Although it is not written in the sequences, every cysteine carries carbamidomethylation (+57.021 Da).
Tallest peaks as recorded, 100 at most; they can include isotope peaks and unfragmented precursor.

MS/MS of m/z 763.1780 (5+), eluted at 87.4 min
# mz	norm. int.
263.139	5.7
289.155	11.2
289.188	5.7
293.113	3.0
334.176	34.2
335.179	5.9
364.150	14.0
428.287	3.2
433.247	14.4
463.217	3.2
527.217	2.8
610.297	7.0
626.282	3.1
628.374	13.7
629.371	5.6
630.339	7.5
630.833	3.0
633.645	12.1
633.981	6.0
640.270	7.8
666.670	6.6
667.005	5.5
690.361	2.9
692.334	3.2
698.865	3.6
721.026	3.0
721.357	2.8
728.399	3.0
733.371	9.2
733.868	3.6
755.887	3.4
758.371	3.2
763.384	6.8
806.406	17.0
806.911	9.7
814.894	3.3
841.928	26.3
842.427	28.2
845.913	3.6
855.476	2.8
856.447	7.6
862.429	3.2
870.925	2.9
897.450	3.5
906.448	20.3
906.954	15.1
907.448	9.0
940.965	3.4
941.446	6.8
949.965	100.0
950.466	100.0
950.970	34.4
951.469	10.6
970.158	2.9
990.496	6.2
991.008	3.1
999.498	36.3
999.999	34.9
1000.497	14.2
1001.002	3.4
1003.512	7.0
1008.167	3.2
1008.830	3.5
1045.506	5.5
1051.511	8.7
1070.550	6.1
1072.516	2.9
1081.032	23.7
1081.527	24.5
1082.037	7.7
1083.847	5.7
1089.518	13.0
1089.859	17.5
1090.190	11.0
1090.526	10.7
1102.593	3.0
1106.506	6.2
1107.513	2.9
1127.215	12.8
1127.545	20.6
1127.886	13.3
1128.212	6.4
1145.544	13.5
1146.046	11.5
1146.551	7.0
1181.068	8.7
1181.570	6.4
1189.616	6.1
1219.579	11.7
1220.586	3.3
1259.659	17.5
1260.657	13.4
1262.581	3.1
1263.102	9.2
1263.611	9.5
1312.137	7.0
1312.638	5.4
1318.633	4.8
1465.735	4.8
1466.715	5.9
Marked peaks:
* 289.188 = y(3) +AAK
* 628.374 = y(6) +PIE
* 1259.659 = y(11)
* 630.339 = y(11) 2+
* 698.865 = y(12) 2+ +H
* 755.887 = y(13) 2+ +N
* 806.406 = y(14) 2+ +T
* 841.928 = y(15) 2+ +A
* 906.448 = y(16) 2+ +E
* 949.965 = y(17) 2+ +S
* 633.645 = y(17) 3+
* 999.498 = y(18) 2+ +V
* 666.670 = y(18) 3+
* 1081.032 = y(19) 2+ +Y
* 721.026 = y(19) 3+
* 1145.544 = y(20) 2+ +E
* 1181.068 = y(21) 2+ +A
* 1312.137 = y(23) 2+ +VY
* 1008.167 = y(27) 3+
* 1089.518 = y(29) 3+ +DE
* 1127.215 = y(30) 3+ +L
* 334.176 = b(3) +SVF
* 433.247 = b(4) +V
* 1189.616 = b(11)
* 690.361 = y(12)-NH3 2+
* 897.450 = y(16)-H2O 2+
* 940.965 = y(17)-H2O 2+
* 941.446 = y(17)-NH3 2+
* 990.496 = y(18)-H2O 2+
* 1072.516 = b(10)-H2O
* 263.139 = int. VY
* 293.113 = int. EY
* 364.150 = int. YAE
* 463.217 = int. VYAE
* 527.217 = int. YAEY
* 335.179 = b(3) 13C
* 633.981 = y(17) 3+ 13C
* 667.005 = y(18) 3+ 13C
* 721.357 = y(19) 3+ 13C
* 806.911 = y(14) 2+ 13C
* 842.427 = y(15) 2+ 13C
* 906.954 = y(16) 2+ 13C
* 907.448 = y(16) 2+ 13C2
* 950.466 = y(17) 2+ 13C
* 950.970 = y(17) 2+ 13C2
* 951.469 = y(17) 2+ 13C3
* 999.999 = y(18) 2+ 13C
* 1000.497 = y(18) 2+ 13C2
* 1001.002 = y(18) 2+ 13C3
* 1081.527 = y(19) 2+ 13C
* 1082.037 = y(19) 2+ 13C2
* 1089.859 = y(29) 3+ 13C
* 1090.190 = y(29) 3+ 13C2
* 1090.526 = y(29) 3+ 13C3
* 1127.545 = y(30) 3+ 13C
* 1127.886 = y(30) 3+ 13C2
* 1128.212 = y(30) 3+ 13C3
* 1146.046 = y(20) 2+ 13C
* 1146.551 = y(20) 2+ 13C2
* 1181.570 = y(21) 2+ 13C
* 1260.657 = y(11) 13C
* 1312.638 = y(23) 2+ 13C
Suggested sequence: SVFVLDEN[Deamidated]GKVVYAEYVSEATNHPNYEKPIEAAK
Posterior probability: 65%
Measured neutral mass: 3810.854 Da

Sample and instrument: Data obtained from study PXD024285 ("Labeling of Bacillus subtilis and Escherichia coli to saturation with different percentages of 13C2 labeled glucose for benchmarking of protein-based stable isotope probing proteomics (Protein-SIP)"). Species in the dataset: Escherichia coli and Bacillus subtilis subsp. subtilis 6051-HGW. The sample: strain: ATCC 6051; material: cells; medium: Bacillus minimal medium with glucose; treatment: glucose-2-13C labeling; dose: 0% 13C2 glucose (natural abundance). Proteins were proteolysed with trypsin. Instrument: Q Exactive Plus (fragmentation by HCD).